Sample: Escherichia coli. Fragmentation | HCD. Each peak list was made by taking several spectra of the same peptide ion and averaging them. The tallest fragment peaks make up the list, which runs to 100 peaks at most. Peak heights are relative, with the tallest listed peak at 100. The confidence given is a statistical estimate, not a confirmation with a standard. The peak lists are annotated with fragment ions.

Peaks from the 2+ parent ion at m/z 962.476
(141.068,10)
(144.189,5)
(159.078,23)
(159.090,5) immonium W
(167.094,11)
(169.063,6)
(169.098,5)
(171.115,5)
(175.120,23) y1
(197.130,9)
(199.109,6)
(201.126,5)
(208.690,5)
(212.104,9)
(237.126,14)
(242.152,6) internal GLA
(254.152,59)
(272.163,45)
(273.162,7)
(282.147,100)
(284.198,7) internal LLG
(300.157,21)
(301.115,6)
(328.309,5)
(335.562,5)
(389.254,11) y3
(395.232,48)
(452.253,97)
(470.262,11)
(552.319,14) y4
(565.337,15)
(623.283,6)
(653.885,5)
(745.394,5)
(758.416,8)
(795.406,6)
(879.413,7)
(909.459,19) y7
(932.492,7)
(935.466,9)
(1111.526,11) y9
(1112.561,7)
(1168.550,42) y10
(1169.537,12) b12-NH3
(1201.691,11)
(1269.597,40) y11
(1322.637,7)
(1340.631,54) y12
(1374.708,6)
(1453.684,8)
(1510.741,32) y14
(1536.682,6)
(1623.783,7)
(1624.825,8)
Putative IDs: {"[+58.0055]-ELLGLATGSDNGWYTLR": "firm"}
Modifications: carboxymethylation on the N-terminus | Molecular formula: C85H130N22O29 | Calculated monoisotopic mass: 1922.9374 Da | Intensity explained: 30% | From protein: Ribosomal protein S12 methylthiotransferase accessory factor YcaO (ycaO, P75838) | Residues whose order the peaks leave open: E1-L3, G4-L5, S9-D10, N11-W13, T15-L16